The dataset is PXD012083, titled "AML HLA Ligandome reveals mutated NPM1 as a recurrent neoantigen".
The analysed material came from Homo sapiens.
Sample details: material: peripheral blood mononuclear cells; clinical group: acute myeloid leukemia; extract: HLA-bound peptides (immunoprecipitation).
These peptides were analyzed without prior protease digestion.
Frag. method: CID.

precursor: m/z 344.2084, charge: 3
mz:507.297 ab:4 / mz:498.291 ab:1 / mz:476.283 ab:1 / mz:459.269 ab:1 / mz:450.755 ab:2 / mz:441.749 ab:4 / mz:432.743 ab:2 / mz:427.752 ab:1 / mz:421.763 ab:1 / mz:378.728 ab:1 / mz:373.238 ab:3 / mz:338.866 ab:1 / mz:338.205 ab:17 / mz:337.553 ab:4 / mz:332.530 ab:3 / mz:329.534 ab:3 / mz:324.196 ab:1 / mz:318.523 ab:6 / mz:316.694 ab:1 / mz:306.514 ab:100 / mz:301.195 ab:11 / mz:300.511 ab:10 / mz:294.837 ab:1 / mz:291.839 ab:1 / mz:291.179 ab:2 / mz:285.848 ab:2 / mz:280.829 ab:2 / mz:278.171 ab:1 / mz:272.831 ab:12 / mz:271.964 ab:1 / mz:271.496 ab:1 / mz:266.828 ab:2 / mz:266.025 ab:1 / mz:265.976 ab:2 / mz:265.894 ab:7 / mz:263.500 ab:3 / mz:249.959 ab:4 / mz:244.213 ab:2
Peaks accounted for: 338.205 = parent-H2O 3+, 301.195 = y_7 3+, 441.749 = b_7-NH3 2+, 373.238 = y_6 2+, 316.694 = y_5 2+, 278.171 = b_4 2+, 476.283 = y_4
First choice: ERLRSRTL
Match probability: 0.90
Modifications: none | Calculated mass: 1029.6043 Da | Precursor error: -0.9 ppm | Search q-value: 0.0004 | Taxon: Homo sapiens | Neutral mass: 1029.603 Da | Order taken from the database: S5-L8